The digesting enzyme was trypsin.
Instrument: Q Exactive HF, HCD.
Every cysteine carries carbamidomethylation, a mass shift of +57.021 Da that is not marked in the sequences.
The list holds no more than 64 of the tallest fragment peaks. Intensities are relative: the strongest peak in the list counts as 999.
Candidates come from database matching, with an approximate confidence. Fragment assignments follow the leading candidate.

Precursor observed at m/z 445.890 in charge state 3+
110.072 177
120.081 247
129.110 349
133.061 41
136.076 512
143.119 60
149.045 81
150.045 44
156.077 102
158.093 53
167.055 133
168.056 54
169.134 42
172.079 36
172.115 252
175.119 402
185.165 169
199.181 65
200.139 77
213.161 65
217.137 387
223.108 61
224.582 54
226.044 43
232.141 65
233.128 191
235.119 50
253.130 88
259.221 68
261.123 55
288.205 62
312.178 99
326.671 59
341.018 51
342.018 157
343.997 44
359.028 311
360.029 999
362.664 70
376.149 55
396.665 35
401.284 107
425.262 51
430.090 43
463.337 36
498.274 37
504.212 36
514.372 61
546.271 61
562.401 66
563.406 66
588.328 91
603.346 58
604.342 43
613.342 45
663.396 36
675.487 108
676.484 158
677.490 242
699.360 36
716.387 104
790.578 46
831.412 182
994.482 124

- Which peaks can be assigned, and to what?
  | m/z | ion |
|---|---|
| 175.119 | y1 +R |
| 312.178 | y2 +H |
| 425.262 | y3 +L |
| 588.328 | y4 +Y |
| 716.387 | y5 +Q |
| 831.412 | y6 +D |
| 994.482 | y7 +Y |
| 546.271 | y8++ +P |
| 158.093 | y1-NH3 |
| 699.360 | y5-NH3 |
| 217.137 | a2 |
| 376.149 | int PYD |
| 504.212 | int PYDQ |
| 110.072 | immonium H |
| 136.076 | immonium Y |

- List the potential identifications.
  MLPYDQYLHR
Match confidence: very strong, 99%
Alternative assignments: nothing close

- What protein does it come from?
  Glucose-6-phosphate isomerase (GPI, P06744), residues 338 to 347.

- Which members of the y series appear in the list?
  y1, y2, y3, y4, y5, y6, y7 and y8.

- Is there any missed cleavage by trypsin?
  The peptide contains none.